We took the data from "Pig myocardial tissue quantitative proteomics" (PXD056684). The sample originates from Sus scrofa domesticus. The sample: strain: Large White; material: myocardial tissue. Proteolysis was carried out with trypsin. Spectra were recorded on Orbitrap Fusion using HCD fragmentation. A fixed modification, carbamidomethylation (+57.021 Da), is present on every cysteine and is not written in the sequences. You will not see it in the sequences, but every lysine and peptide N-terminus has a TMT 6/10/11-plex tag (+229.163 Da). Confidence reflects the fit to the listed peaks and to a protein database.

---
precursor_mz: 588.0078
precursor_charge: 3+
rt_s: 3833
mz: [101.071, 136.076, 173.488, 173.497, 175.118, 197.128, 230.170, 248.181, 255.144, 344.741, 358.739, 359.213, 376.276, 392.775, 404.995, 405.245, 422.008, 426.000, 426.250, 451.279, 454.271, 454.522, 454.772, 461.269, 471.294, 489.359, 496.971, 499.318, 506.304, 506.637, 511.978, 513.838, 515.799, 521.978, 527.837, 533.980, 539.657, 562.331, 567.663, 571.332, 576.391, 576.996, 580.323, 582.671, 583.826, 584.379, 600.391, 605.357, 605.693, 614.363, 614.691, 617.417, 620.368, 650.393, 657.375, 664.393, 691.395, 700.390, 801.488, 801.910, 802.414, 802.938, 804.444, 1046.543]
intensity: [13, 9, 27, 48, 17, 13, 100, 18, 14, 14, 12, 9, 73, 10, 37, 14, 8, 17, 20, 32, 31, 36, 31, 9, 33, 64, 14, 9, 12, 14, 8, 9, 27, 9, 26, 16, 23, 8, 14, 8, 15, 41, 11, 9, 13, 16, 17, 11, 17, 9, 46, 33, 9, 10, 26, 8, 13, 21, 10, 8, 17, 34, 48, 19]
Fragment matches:
y1 +R: 175.118
y8: 1046.543
b1 +E: 359.213
b2++ +K: 358.739
b4++ +PQ: 471.294
b5++ +I: 527.837
b6++ +I: 584.379
b7++ +C: 664.393
y2-NH3: 255.144
immonium Q: 101.071
immonium Y: 136.076
whole tag: 230.170
Candidate: EKPQIICYPR
Reliability: 90%
Competing matches: none close
Modified residues: only the fixed ones; Theoretical neutral mass: 1761.0013 Da; Share of listed intensity explained: 20%; Observed mass: 1761.002 Da